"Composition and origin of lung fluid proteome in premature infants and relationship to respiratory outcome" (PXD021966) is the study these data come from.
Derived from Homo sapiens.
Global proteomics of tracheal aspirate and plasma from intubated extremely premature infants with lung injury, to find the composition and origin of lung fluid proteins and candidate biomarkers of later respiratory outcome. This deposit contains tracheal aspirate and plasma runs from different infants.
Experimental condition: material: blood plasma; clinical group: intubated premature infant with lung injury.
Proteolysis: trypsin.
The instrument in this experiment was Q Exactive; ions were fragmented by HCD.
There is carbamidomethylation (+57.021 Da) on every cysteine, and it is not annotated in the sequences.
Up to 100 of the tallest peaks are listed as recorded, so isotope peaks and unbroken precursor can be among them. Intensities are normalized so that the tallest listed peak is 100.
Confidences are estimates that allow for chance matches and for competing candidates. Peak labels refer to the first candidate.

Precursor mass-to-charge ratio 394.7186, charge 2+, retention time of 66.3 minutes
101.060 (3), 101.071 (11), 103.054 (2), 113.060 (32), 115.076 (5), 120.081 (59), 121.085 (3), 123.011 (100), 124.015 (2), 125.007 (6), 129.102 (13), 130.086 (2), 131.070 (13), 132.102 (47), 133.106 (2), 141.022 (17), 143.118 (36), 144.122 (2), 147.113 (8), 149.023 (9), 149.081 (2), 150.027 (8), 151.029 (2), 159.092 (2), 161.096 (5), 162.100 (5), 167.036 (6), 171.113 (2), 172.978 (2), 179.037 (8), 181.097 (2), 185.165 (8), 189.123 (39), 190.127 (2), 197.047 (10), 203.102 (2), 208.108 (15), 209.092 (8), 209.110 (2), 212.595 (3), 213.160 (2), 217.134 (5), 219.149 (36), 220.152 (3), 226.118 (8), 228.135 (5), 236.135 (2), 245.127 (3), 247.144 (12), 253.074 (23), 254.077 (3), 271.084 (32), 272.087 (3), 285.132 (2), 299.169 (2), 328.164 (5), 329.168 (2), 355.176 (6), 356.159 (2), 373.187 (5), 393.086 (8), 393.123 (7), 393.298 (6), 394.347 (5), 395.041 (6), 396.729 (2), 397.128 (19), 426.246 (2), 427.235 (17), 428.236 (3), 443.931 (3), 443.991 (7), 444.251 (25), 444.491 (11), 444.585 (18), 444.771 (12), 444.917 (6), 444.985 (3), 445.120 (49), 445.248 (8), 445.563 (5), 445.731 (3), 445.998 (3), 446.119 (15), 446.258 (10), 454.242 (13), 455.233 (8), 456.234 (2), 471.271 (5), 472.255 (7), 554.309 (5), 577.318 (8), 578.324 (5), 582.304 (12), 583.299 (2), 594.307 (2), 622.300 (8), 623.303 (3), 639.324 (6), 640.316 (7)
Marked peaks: a1 (101.071); imm. F (120.081); imm. F M+1 (121.085); y1 (132.102); y1 M+1 (133.106); y2-H2O (171.113); y2 (189.123); y2 M+1 (190.127); b2-H2O (208.108); b2-NH3 (209.092); b2-H2O M+1 (209.110); b2 (226.118); y3-H2O (299.169); b3-H2O (355.176); b3-NH3 (356.159); b3 (373.187); b4-H2O (454.242); b4-NH3 (455.233); b4-NH3 M+1 (456.234); b4 (472.255); b5-H2O (582.304); b6-H2O (639.324)
Suggested sequence: QPFVQGL
Est. probability: 0.95
Modifications: none
Matched intensity: 26%
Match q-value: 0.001
From protein: Angiotensinogen (AGT, P01019)
Location: 212-218
Cleavage: one end was not made by the enzyme